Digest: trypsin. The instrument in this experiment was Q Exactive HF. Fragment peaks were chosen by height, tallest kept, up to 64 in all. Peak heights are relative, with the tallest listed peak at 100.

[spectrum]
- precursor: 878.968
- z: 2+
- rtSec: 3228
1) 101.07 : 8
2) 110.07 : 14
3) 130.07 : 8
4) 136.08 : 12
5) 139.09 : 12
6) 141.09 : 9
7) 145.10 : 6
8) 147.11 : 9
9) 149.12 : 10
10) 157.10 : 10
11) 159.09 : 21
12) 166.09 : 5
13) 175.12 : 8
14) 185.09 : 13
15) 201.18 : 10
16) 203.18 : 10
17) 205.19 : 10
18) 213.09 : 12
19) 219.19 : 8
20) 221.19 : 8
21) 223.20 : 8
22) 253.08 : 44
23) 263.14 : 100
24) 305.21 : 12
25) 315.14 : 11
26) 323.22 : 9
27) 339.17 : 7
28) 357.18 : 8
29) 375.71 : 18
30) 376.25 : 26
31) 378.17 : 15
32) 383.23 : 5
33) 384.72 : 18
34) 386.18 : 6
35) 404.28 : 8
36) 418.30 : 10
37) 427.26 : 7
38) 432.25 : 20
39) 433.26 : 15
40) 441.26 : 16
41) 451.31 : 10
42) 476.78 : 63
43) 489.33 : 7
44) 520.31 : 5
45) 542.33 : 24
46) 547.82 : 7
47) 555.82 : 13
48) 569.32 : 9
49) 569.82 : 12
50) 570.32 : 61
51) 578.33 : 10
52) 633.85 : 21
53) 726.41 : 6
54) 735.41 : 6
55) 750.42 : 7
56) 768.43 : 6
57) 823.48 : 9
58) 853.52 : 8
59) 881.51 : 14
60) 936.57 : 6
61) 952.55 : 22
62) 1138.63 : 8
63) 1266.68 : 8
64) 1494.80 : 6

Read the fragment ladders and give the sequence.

With a charge of 2+, the precursor at m/z 878.968 amounts to 1755.921 Da as a neutral molecule.

y series, reading in from the C-terminus, initial value water plus a proton (19.018):
y1 166.09: +147.07 = F
y2 263.14: +97.05 = P
y3 378.17: +115.03 = D
Last y ion to whole peptide (MH+): 1378.76 = unidentified residues

b ladder as read from the N-terminus, with a proton (1.007) as the base:
b1 376.25: +375.24 = A with the terminal +304.21
b2 433.26: +57.01 = G
b3 570.32: +137.06 = H
b5 768.43: +198.11 = possibly P + T
b6 881.51: +113.08 = L/I
b7 952.55: +71.04 = A
b8 1138.63: +186.08 = W
b9 1266.68: +128.05 = Q
b11 1494.80: +228.12 = possibly D + L/I, or E + V
From the last b ion up to MH+ less water: 244.12 = possibly F + P, or L/I + M

From b 1266.68, y 378.17 and the neutral mass: 113.09 = L/I

Combined: (+304.21)-AGH[198.11 Da]LAWQLDPF. These steps give only the mass of each gap. Leu and Ile weigh the same, so both are written L.

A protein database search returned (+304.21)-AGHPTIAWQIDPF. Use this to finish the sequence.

PT accounts for the 198.11 gap (calc. 198.100).
The peptide's calculated mass is 1755.925 Da.

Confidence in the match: firm, 99%
Peak assignments:
  166.09 y1
  263.14 y2
  378.17 y3
  376.25 b1
  433.26 b2
  570.32 b3
  768.43 b5
  881.51 b6
  441.26 b6 2+
  952.55 b7
  476.78 b7 2+
  1138.63 b8
  569.82 b8 2+
  1266.68 b9
  633.85 b9 2+
  1494.80 b11
  750.42 b5-H2O
  432.25 b6-H2O 2+
  542.33 a3
  853.52 a6
  185.09 internal DP-CO
  213.09 internal DP
  315.14 internal WQ
  357.18 internal QID
  383.23 internal PTIA
  386.18 internal AWQ
  101.07 imm Q
  110.07 imm H
  159.09 imm W